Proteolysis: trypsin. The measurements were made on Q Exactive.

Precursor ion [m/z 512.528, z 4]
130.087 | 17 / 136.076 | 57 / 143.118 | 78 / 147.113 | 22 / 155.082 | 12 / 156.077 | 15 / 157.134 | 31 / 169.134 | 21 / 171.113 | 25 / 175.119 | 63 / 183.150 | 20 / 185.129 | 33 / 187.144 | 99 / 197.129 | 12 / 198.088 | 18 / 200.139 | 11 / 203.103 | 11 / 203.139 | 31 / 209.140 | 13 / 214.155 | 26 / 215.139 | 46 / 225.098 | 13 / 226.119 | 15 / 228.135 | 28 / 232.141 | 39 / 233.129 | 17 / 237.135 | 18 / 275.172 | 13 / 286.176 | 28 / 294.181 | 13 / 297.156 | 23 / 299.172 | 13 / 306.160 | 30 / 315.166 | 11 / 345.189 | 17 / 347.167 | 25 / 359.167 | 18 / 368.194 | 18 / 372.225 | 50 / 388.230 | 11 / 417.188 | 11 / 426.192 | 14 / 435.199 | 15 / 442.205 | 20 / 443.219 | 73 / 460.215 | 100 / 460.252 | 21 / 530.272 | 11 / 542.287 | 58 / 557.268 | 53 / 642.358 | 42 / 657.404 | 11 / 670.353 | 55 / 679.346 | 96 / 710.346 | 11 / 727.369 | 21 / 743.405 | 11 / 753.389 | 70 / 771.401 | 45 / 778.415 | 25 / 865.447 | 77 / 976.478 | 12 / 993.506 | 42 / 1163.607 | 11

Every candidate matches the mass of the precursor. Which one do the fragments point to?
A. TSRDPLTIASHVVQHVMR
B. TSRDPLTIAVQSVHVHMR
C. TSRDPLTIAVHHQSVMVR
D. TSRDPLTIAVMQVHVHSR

B, that is, TSRDPLTIAVQSVHVHMR. Number of matched b and y ions: 9 for A, 14 for B, 8 for C and 8 for D.

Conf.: near certain, 99%
Interpreted peaks:
175.119 → y(1)
306.160 → y(2)
443.219 → y(3)
542.287 → y(4)
679.346 → y(5)
778.415 → y(6)
865.447 → y(7)
993.506 → y(8)
1163.607 → y(10)
345.189 → b(3)
460.215 → b(4)
557.268 → b(5)
670.353 → b(6)
771.401 → b(7)
426.192 → y(3)-17
976.478 → y(8)-17
442.205 → b(4)-18
753.389 → b(7)-18
642.358 → a(6)
743.405 → a(7)
143.118 → internal AV-28
157.134 → internal IA-28
171.113 → internal AV
185.129 → internal IA
187.144 → internal LT-28
197.129 → internal LT-18
200.139 → internal VQ-28
209.140 → internal VH-28
215.139 → internal LT
228.135 → internal VQ
237.135 → internal VH
286.176 → internal TIA
297.156 → internal VQS-18
299.172 → internal AVQ
315.166 → internal VQS
359.167 → internal SRD